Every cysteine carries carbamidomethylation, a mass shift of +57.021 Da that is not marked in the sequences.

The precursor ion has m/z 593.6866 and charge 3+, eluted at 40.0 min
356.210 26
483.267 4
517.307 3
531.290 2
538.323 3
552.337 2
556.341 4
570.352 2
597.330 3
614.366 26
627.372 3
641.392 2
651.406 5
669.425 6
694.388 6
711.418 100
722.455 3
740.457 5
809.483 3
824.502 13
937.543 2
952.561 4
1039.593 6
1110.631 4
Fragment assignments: y(4)+ 517.307, y(5)+ 614.366, y(6)+ 711.418, y(6)++ 356.210, y(7)+ 824.502, y(8)+ 952.561, y(9)+ 1039.593, y(10)+ 1110.631, b(5)+ 556.341, b(6)+ 669.425, b(7)+ 740.457, y(6)-NH3+ 694.388, b(5)-H2O+ 538.323, b(6)-H2O+ 651.406, b(7)-H2O+ 722.455, b(8)-H2O+ 809.483, b(9)-H2O+ 937.543
First choice: VLLETLASQLPPQTIR, 99%
Modified residues: none; Molecular formula: C80H139N21O24; Calculated monoisotopic mass: 1778.0302 Da; Mass error: +4.4 ppm; Explained intensity: 93%; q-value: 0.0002; Order not fixed by the main ion series: V1-T5, Q13-R16

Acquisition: The sample analysed here came from Arabidopsis thaliana. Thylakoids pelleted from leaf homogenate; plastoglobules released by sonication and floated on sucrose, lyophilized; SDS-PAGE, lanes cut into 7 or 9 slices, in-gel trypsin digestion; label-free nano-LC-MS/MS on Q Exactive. Sample details: strain: Col-0; time: 2.5 weeks growth; medium: soil, 16 hour photoperiod. The protein sample was treated with trypsin for digestion. Measurements were performed with Q Exactive as the instrument.